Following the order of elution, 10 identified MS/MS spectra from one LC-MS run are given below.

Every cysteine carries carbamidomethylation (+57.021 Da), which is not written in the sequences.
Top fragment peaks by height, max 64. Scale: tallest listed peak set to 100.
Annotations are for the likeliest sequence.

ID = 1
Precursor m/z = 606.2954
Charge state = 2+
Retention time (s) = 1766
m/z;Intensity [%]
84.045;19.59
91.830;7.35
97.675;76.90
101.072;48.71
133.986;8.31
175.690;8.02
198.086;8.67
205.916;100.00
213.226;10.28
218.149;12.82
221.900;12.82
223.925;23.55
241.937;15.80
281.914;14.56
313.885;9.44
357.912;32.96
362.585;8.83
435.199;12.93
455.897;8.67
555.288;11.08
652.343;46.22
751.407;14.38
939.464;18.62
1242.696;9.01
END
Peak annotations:
84.045	imm. E-H2O
101.072	imm. Q
218.149	y2
555.288	y5
652.343	y6
751.407	y7
939.464	y9
Possible peptides:
1. GSQGMVPHAEAK (90%)
Elemental formula: C50H82N16O17S
Intensity explained: 32%
Bonds covered: 5 of 11
Protein's organism: Leishmania tarentolae
Residues whose order the peaks leave open: G1-Q3, G4-M5, H8-E10, A11-K12

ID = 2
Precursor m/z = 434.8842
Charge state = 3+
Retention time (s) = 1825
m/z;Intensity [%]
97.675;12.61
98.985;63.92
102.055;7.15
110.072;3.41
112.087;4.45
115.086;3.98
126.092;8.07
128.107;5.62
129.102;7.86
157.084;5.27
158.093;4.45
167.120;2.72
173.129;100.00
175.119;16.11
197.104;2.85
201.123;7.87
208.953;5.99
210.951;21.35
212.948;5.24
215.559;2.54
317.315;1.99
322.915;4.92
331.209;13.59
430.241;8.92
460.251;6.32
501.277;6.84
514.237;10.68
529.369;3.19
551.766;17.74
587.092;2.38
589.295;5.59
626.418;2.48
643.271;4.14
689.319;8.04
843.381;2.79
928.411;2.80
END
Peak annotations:
102.055	imm. E
112.087	imm. R-NH3
158.093	y1-NH3
173.129	a2
175.119	y1
201.123	b2
331.209	y3
460.251	y4
551.766	y10 2+
589.295	y5
Possible peptides:
1. SLGRQGDEEGVR (90%)
Elemental formula: C51H87N19O21
Intensity explained: 47%
Bonds covered: 5 of 11
Protein's organism: Leishmania tarentolae
Residues whose order the peaks leave open: S1-L2, G3-D7, G10-V11

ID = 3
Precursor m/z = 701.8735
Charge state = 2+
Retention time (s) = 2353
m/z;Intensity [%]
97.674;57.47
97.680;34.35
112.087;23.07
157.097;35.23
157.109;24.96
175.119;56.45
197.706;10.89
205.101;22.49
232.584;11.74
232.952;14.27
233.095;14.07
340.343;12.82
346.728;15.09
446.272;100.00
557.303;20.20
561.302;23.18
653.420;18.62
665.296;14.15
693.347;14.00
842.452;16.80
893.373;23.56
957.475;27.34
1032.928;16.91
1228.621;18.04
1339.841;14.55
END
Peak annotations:
112.087	imm. R-NH3
157.109	y1-H2O
175.119	y1
446.272	y4
557.303	b5
561.302	y5
842.452	b7
957.475	b8
1228.621	b11
Possible peptides:
1. TVRAEERDALSR (90%)
Elemental formula: C56H99N21O21
Intensity explained: 48%
Bonds covered: 4 of 11
Protein's organism: Leishmania tarentolae
Residues whose order the peaks leave open: T1-E5, E6-R7, A9-S11

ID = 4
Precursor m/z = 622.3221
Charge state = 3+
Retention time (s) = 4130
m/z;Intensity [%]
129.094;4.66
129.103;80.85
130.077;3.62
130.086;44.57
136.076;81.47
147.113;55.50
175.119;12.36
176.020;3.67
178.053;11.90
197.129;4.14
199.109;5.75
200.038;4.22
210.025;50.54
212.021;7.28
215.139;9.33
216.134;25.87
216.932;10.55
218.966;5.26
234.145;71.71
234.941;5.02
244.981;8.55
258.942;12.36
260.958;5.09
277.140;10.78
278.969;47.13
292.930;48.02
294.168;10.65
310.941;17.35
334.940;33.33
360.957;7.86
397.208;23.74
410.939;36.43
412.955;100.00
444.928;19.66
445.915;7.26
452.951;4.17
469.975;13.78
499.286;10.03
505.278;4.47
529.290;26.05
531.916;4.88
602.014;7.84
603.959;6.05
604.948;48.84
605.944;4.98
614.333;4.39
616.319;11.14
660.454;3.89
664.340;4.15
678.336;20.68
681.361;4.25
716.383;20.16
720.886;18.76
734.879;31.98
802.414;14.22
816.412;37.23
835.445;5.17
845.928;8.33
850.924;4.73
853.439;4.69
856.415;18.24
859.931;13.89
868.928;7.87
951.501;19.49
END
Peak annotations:
129.103	y1-H2O
130.086	y1-NH3
136.076	imm. Y
147.113	y1
199.109	y3 2+
215.139	a2
216.134	y2-H2O
234.145	y2
397.208	y3
505.278	y9 2+
616.319	precursor-H2O 3+
678.336	b12 2+
681.361	y6
734.879	b13 2+
816.412	b14 2+
850.924	b15-H2O 2+
853.439	y8
856.415	b7
859.931	b15 2+
Possible peptides:
1. ELNREVDRATNGLYSK (90%)
Elemental formula: C78H129N25O28
Intensity explained: 43%
Bonds covered: 7 of 15
Protein's organism: Leishmania tarentolae
Residues whose order the peaks leave open: E1-D7, A9-T10, N11-G12

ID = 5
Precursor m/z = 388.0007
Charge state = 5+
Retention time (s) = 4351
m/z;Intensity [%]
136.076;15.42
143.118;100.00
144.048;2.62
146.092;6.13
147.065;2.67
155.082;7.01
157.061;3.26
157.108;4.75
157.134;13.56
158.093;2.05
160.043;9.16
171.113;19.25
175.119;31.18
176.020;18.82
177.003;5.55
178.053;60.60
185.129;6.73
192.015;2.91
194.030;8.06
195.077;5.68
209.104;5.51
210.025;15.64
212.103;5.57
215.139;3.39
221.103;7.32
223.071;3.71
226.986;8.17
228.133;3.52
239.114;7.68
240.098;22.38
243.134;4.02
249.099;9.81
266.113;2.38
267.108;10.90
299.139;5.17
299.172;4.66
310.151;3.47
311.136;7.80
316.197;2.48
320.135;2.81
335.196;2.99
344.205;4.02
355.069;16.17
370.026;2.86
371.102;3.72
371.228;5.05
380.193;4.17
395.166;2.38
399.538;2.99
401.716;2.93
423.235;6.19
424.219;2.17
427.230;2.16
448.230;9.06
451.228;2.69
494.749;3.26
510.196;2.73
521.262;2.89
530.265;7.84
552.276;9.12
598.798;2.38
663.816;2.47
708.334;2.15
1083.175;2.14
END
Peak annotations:
143.118	a2
157.108	y1-H2O
158.093	y1-NH3
171.113	b2
175.119	y1
299.172	b3
335.196	y5-H2O 2+
344.205	y5 2+
380.193	int LEH
395.166	int HAAD
399.538	y10 3+
401.716	y6 2+
427.230	b4
451.228	int ALEH
494.749	y8 2+
521.262	y9-H2O 2+
530.265	y9 2+
598.798	y10 2+
Possible peptides:
1. AVQQALEHAADDAERRR (99%)
Elemental formula: C78H130N30O28
Intensity explained: 36%
Bonds covered: 9 of 16
Protein's organism: Leishmania tarentolae
Residues whose order the peaks leave open: A1-V2, A5-E7, A10-D11, A13-R16

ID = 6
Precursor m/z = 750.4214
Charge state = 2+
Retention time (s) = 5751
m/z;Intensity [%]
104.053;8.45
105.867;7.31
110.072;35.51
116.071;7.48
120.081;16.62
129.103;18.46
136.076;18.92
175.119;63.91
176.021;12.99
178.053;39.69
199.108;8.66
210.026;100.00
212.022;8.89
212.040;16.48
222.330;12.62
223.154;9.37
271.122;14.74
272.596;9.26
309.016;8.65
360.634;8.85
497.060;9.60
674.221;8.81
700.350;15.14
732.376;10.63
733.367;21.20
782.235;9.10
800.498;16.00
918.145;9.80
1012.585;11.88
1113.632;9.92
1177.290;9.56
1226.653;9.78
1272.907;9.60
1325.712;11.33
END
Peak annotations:
104.053	imm. M
175.119	y1
271.122	b2-NH3
700.350	b6
800.498	y7
1012.585	y9
1113.632	y10
1226.653	b11
1325.712	b12
Possible peptides:
1. MRVTPDNISLVVR (90%)
Elemental formula: C64H114N20O19S
Intensity explained: 27%
Bonds covered: 5 of 12
Protein's organism: Leishmania tarentolae
Residues whose order the peaks leave open: M1-V3, P5-D6, N7-V11

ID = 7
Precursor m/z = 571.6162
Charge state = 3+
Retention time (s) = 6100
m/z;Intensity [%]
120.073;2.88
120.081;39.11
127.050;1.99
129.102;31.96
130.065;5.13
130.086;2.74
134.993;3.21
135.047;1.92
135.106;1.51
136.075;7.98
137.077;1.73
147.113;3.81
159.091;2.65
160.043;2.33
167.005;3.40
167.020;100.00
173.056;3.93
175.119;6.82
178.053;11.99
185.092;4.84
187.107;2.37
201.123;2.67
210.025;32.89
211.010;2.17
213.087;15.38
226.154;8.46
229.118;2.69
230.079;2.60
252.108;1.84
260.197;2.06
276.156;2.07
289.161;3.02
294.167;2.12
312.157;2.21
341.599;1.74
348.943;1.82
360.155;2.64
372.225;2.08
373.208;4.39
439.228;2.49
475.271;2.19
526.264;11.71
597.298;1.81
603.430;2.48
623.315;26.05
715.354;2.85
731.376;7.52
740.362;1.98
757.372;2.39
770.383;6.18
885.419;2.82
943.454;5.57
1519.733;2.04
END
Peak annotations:
120.081	imm. F
136.075	imm. Y
137.077	imm. Y M+1
175.119	y1
201.123	a2
229.118	b2
312.157	int VPD
360.155	b3
372.225	int KSGV
439.228	y3
526.264	y4
623.315	y5
731.376	b7
770.383	y6
943.454	b9
Possible peptides:
1. LDMKSGVPDFPSTYR (99%)
Elemental formula: C76H117N19O24S
Intensity explained: 31%
Bonds covered: 8 of 14
Protein's organism: Leishmania tarentolae
Residues whose order the peaks leave open: L1-D2, K4-V7, P8-D9, T13-Y14

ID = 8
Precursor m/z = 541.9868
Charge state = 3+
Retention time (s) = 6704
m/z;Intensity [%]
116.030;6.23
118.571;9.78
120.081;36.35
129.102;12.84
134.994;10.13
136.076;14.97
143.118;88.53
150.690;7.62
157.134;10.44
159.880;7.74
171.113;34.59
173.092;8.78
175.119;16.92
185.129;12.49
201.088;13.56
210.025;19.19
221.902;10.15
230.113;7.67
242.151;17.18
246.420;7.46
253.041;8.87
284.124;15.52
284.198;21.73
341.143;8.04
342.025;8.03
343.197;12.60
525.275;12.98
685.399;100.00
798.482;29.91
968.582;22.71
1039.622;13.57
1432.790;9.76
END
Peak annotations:
143.118	a2
157.134	int IA-CO
171.113	b2
173.092	int TA
175.119	y1
185.129	int IA
201.088	int AE
230.113	int TAG
242.151	int AGI
284.198	b3
343.197	y6 2+
685.399	y6
798.482	y7
968.582	y9
1039.622	y10
1432.790	b15-NH3
Possible peptides:
1. GLIAETAGIIPGDKLR (90%)
Elemental formula: C72H126N20O22
Intensity explained: 68%
Bonds covered: 7 of 15
Residues whose order the peaks leave open: G1-L2, A4-T6, G8-I9, P11-L15

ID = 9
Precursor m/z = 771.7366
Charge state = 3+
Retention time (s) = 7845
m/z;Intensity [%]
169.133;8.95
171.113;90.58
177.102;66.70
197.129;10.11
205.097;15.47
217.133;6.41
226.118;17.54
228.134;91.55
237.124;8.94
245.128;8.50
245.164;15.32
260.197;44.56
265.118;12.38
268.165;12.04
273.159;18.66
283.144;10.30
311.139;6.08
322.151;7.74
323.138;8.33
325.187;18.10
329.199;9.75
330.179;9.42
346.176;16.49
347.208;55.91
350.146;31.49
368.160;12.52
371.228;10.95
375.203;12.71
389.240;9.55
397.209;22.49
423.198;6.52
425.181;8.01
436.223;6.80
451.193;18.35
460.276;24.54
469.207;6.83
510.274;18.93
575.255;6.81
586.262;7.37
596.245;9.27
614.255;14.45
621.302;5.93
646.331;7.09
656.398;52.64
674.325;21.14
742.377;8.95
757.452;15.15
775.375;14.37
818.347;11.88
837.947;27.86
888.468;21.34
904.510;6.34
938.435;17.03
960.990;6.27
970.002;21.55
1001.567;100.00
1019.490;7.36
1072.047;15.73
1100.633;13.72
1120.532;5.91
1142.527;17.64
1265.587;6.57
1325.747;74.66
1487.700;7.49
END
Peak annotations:
169.133	int VP-CO
171.113	b2
177.102	int GF-CO
197.129	int VP
205.097	int GF
217.133	int PF-CO
226.118	int PQ
228.134	b3
237.124	int YT-CO
245.128	int PF
260.197	y2
265.118	int YT
268.165	int PVA
283.144	int FY-CO
311.139	int FY
325.187	int PQV
346.176	int PFT
347.208	a4
350.146	int PDH
368.160	int GFY
371.228	y3-H2O
375.203	b4
389.240	y3
397.209	int PVAE
451.193	int TPDH
460.276	y4
469.207	int GFYT
575.255	int PDHPQ
621.302	b6-H2O
656.398	y6
674.325	int PDHPQV
757.452	y7
837.947	y15 2+
888.468	y16 2+
904.510	y8
960.990	y17-H2O 2+
970.002	y17 2+
1001.567	y9
1072.047	y19 2+
1100.633	y10
1325.747	y12
Possible peptides:
1. GLGFYTPDHPQVPFTPVAELK (99%)
Elemental formula: C110H161N25O30
Intensity explained: 81%
Bonds covered: 14 of 20
Protein's organism: Leishmania tarentolae
Residues whose order the peaks leave open: G1-L2, P7-H9, P10-Q11, P16-V17, L20-K21

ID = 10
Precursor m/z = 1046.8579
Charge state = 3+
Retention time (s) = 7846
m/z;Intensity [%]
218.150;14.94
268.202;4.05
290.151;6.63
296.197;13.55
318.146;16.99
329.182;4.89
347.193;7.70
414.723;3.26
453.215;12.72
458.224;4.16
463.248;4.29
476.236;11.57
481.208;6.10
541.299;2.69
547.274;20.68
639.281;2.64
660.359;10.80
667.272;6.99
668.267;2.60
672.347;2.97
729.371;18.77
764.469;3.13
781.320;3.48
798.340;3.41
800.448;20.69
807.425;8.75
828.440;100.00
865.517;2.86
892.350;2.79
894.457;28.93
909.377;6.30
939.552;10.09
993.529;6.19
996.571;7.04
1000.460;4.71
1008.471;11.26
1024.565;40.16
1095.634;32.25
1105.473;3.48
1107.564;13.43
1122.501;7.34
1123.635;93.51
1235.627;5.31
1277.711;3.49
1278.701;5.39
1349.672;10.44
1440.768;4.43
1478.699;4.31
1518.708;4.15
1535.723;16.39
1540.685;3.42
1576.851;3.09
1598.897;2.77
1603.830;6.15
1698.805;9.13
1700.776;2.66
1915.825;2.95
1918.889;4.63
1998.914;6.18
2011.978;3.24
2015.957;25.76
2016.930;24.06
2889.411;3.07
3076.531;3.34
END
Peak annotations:
218.150	y2
296.197	int VPV
318.146	int PGY
329.182	y3-H2O
347.193	y3
414.723	b8 2+
458.224	y4-H2O
463.248	b9 2+
476.236	y4
481.208	int PGYY
547.274	y5
660.359	y6
667.272	int PGYYGE
672.347	b6
729.371	b7
800.448	a8
807.425	y7
828.440	b8
894.457	y8
993.529	y9
996.571	a10
1008.471	y18 2+
1024.565	b10
1095.634	a11
1107.564	y10
1123.635	b11
1235.627	y11
1277.711	b13
1349.672	y12
1440.768	b14
1478.699	y13
1518.708	y14-NH3
1535.723	y14
1603.830	b15
1698.805	y15
1918.889	y17
1998.914	y18-NH3
2015.957	y18
Possible peptides:
1. RIMEAAGVPVVPGYYGENQNVSFLAEEAK (99%)
Elemental formula: C140H216N36O44S
Intensity explained: 82%
Bonds covered: 22 of 28
Protein's organism: Leishmania tarentolae
Residues whose order the peaks leave open: R1-A6, A28-K29

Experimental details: Organisms in this study: Leishmania tarentolae and Trypanosoma cruzi cruzi. The proteins underwent trypsin digestion. Acquired on Q Exactive with HCD.